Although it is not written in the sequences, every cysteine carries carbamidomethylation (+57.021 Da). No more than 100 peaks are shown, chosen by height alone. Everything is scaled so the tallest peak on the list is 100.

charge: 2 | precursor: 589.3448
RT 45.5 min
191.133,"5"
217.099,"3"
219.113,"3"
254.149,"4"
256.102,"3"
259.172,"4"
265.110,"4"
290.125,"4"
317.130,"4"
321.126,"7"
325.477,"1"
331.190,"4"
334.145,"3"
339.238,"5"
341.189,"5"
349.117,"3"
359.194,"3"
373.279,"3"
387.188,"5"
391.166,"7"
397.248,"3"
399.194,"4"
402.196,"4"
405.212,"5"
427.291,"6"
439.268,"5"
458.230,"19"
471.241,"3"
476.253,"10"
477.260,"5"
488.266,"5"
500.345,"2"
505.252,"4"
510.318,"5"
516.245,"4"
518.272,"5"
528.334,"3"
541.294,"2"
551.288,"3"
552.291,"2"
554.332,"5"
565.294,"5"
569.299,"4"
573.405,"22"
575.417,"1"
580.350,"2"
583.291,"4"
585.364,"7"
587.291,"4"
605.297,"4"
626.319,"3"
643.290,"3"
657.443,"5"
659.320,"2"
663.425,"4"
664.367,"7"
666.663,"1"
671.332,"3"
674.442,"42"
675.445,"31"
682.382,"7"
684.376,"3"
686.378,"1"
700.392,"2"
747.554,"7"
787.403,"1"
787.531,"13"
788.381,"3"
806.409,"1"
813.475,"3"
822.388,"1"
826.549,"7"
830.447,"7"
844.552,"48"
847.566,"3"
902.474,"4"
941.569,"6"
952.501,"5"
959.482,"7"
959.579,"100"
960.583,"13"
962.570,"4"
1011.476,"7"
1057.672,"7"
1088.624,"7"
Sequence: AFDGLTTVLIK
Match confidence: almost certain
Modifications: none
Elemental formula: C55H92N12O16
Calculated monoisotopic mass: 1176.6754 Da
Mass error: -0.3 ppm
Bond coverage: 6 of 10
Stretches of unproven order: A1-F2, T7-V8, L9-K11
Peak labels: 219.113 is b2+, 334.145 is b3+, 373.279 is y3+, 387.188 is int DGLT, 391.166 is b4+, 427.291 is int TVLI, 573.405 is y5+, 580.350 is parent-H2O++, 587.291 is b6-H2O+, 605.297 is b6+, 674.442 is y6+, 675.445 is y6+ 13C, 787.403 is b8-H2O+, 787.531 is y7+, 826.549 is y8-H2O+, 844.552 is y8+, 941.569 is y9-H2O+, 959.579 is y9+, 960.583 is y9+ 13C, 1088.624 is y10-H2O+

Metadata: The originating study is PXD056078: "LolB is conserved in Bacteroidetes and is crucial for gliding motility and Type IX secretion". Material from Flavobacterium johnsoniae was analysed. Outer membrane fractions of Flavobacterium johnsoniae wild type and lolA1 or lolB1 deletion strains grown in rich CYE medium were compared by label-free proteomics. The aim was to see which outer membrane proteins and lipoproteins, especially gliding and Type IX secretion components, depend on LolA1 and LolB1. The protease used was trypsin. The measurements were made on timsTOF Pro.